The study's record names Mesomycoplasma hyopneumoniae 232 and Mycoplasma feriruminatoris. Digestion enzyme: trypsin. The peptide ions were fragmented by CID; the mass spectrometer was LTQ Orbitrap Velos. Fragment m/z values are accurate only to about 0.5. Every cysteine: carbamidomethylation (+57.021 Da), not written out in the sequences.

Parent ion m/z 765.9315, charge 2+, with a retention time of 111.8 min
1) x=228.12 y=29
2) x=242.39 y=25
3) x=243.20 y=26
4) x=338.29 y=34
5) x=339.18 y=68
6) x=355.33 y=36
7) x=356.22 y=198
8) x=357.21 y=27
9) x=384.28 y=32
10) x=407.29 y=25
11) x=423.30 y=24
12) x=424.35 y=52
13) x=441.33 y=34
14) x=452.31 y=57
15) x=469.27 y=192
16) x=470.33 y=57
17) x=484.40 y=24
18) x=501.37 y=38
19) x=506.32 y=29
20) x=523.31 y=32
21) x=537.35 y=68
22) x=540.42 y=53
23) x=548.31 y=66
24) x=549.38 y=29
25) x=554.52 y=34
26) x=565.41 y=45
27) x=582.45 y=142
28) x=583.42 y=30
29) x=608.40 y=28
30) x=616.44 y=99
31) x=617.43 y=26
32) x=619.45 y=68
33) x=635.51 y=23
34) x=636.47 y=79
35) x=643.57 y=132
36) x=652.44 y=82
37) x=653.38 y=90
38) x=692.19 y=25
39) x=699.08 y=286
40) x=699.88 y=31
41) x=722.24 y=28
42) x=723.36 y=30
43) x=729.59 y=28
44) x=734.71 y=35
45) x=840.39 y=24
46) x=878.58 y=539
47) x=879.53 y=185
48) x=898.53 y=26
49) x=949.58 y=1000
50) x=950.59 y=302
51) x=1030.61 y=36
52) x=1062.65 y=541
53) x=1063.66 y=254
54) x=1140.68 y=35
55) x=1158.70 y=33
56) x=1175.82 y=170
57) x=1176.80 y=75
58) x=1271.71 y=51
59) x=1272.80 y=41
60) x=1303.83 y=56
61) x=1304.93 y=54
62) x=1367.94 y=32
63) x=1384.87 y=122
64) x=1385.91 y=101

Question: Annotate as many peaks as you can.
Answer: 228.12 [b2], 243.20 [y2-NH3], 338.29 [b3-H2O], 339.18 [b3-NH3], 355.33 [y3-H2O], 356.22 [b3], 357.21 [b3 M+1], 441.33 [a4], 452.31 [b4-NH3], 469.27 [b4], 470.33 [b4 M+1], 484.40 [y4-NH3], 501.37 [y4], 554.52 [a5], 565.41 [b5-NH3], 582.45 [b5], 583.42 [b5 M+1], 616.44 [y5], 617.43 [y5 M+1], 635.51 [b6-H2O], 636.47 [b6-NH3], 643.57 [y11-H2O^2+], 652.44 [y11^2+], 653.38 [b6], 878.58 [y7], 879.53 [y7 M+1], 898.53 [b8-NH3], 949.58 [y8], 950.59 [y8 M+1], 1030.61 [b9], 1062.65 [y9], 1063.66 [y9 M+1], 1140.68 [b10-H2O], 1175.82 [y10], 1176.80 [y10 M+1], 1271.71 [b11], 1272.80 [b11 M+1], 1303.83 [y11], 1304.93 [y11 M+1], 1367.94 [b12-NH3], 1384.87 [b12], 1385.91 [b12 M+1]

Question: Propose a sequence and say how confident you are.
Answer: INQLLADFDQLIK
Match confidence: 0.99
Next best: none found

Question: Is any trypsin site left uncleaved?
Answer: Missed cleavages: none.

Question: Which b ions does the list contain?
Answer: b2, b3, b4, b5, b6, b9, b11 and b12.

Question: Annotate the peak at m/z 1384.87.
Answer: Peak at m/z 1384.87, assigned b12: the first 12 residues (INQLLADFDQLI), charge 1+.

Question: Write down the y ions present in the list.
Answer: y4, y5, y7, y8, y9, y10 and y11.